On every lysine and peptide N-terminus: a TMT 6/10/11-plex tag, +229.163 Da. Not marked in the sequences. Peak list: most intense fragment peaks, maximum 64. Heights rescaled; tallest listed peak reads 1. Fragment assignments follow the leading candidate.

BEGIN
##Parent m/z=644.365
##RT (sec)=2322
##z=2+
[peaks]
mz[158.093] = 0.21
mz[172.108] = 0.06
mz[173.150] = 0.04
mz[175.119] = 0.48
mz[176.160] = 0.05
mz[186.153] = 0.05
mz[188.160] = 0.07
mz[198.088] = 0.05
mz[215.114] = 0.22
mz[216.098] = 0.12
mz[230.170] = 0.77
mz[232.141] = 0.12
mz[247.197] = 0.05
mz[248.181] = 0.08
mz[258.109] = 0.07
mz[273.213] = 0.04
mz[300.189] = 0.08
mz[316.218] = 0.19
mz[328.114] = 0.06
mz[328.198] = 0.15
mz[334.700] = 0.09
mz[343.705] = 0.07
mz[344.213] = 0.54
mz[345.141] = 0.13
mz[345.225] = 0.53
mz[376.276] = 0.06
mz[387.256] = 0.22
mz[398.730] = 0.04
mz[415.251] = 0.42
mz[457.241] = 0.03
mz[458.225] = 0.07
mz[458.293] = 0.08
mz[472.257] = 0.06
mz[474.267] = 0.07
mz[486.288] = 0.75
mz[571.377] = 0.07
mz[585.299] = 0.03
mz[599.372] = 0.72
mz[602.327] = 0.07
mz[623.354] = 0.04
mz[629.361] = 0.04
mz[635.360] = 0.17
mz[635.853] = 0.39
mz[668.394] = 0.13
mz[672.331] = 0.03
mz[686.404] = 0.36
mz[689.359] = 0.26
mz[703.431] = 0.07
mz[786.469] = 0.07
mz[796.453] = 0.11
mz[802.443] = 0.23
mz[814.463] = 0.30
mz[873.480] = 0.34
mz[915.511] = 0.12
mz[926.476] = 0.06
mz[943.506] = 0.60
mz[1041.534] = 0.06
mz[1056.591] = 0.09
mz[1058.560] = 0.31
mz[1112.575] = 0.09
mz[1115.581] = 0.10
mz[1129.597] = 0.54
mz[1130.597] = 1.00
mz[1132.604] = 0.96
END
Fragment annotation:
ion	m/z
y1 +R	175.119
y2 +G	232.141
y3 +L	345.225
y4 +E	474.267
y5 +Q	602.327
y6 +S	689.359
y7 +L	802.443
y8 +A	873.480
b1 +N	344.213
b2 +A	415.251
b3 +A	486.288
b4 +L	599.372
b5 +S	686.404
b6 +Q	814.463
b7 +E	943.506
b8 +L	1056.591
y1-NH3	158.093
y2-NH3	215.114
y3-NH3	328.198
y4-NH3	457.241
y5-NH3	585.299
y6-NH3	672.331
b5-H2O	668.394
b6-H2O	796.453
b7-NH3	926.476
a1	316.218
a2	387.256
a3	458.293
a4	571.377
a6	786.469
a7	915.511
parent-H2O++	635.360
parent-NH3++	635.853
internal SQ-H2O	198.088
internal SQ	216.098
internal QE	258.109
internal SQE	345.141
internal LSQE	458.225
cleaved tag	230.170
Proposed peptides:
1) NAALSQELGR (0.99)
Molecular formula: C51[13C]4H95N16[15N]O18
Share of listed intensity explained: 69%
Protein: Karst, isoform E (kst, A8JNJ6)
Residues: 1996-2005
Protein's organism: Drosophila melanogaster
Precursor neutral mass: 1286.715 Da
Residues the ladder does not order: none

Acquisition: organism=Drosophila melanogaster. Sample conditions: run type: fraction series; strain: w1118; material: thorax (skeletal muscle), male; mixed conditions: age 1 week and 8 weeks; fraction: 12. The digestion used trypsin. Acquired on Orbitrap Fusion with HCD.